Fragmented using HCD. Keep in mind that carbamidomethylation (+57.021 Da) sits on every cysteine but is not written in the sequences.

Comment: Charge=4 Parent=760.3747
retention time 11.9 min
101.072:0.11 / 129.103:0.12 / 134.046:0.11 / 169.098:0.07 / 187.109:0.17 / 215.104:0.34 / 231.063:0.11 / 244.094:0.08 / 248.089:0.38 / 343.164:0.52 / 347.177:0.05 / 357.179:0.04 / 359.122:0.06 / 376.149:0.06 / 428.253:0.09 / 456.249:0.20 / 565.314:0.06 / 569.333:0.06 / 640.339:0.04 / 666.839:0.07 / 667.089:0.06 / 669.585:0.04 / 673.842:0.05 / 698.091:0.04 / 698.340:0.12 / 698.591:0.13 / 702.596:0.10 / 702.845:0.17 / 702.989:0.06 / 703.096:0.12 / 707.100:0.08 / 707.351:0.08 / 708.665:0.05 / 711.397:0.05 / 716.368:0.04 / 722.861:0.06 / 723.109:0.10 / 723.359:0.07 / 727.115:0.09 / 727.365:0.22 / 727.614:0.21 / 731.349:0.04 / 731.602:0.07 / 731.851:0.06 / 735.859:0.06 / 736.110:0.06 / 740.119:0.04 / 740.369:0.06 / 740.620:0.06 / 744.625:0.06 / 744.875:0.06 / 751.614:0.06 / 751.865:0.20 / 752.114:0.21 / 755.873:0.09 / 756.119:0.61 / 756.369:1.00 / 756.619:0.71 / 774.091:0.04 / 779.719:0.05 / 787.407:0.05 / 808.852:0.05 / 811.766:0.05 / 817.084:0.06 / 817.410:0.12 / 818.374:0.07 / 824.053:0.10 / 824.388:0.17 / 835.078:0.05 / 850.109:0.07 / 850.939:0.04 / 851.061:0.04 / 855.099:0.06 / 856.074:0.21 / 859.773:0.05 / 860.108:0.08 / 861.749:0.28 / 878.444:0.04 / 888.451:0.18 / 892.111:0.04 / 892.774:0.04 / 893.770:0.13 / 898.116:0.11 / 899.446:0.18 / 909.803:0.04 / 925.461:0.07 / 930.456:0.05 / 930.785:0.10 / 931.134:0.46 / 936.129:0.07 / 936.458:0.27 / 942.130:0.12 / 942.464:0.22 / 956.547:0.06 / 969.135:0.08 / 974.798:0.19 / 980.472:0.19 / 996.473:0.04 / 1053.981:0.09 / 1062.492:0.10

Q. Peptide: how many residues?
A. Length: 28 residues.

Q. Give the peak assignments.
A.
- 134.046: y1 +D
- 248.089: y2 +N
- 376.149: y3 +Q
- 808.852: y14++
- 1062.492: y20++
- 708.665: y20+++
- 824.053: y23+++ +M(ox)AK
- 861.749: y24+++ +I
- 899.446: y25+++ +I
- 942.130: y26+++ +Q
- 980.472: y27+++ +D
- 215.104: b2 +VD
- 343.164: b3 +Q
- 456.249: b4 +I
- 569.333: b5 +I
- 716.368: b6 +M(ox)
- 787.407: b7 +A
- 711.397: b21+++
- 811.766: b23+++ +WD
- 850.109: b24+++ +D
- 888.451: b25+++ +D
- 931.134: b26+++ +Q
- 231.063: y2-NH3
- 359.122: y3-NH3
- 1053.981: y20-NH3++
- 187.109: a2
- 428.253: a4
- 755.873: precursor-H2O++++
- 756.119: precursor-NH3++++
- 347.177: int(M(ox)AK)
- 357.179: int(DQI)
- 101.072: immonium Q
- 756.369: precursor-NH3++++ isotope
- 756.619: precursor-NH3++++ 2nd isotope
- 824.388: y23+++ isotope
- 942.464: y26+++ isotope

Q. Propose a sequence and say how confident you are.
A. VDQIIM(ox)AKPAGGPKPPSGKKDWDDDQND
Confidence: 99%

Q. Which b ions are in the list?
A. b2, b3, b4, b5, b6, b7, b21, b23, b24, b25 and b26.

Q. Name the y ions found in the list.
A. y1, y2, y3, y14, y20, y23, y24, y25, y26 and y27.

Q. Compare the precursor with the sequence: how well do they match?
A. Taking 760.3686 as the calculated m/z, the error equals +8.1 ppm.